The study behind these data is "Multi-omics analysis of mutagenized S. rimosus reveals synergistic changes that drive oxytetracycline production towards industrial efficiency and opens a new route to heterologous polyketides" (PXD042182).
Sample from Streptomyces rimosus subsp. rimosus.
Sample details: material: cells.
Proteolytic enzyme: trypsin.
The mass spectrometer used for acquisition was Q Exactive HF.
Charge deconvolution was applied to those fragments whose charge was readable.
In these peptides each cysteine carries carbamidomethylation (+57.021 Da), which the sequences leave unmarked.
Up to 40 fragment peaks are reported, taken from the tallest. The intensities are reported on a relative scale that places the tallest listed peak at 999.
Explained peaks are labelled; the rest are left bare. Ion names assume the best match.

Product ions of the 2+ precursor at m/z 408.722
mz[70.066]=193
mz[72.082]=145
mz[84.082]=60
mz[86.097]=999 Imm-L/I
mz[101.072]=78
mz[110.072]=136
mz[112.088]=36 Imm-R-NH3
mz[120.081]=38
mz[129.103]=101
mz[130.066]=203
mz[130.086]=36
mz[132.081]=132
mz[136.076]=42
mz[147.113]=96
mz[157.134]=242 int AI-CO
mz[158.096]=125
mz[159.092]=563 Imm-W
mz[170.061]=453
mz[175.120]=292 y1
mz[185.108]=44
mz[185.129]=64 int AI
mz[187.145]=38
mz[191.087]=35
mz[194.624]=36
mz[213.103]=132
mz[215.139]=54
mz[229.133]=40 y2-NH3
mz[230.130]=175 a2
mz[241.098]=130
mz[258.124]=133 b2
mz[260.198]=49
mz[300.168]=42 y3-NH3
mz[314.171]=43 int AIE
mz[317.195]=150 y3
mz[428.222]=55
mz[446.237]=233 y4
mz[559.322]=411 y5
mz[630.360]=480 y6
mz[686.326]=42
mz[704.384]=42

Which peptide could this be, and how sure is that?
1) WAIEAAR (99%)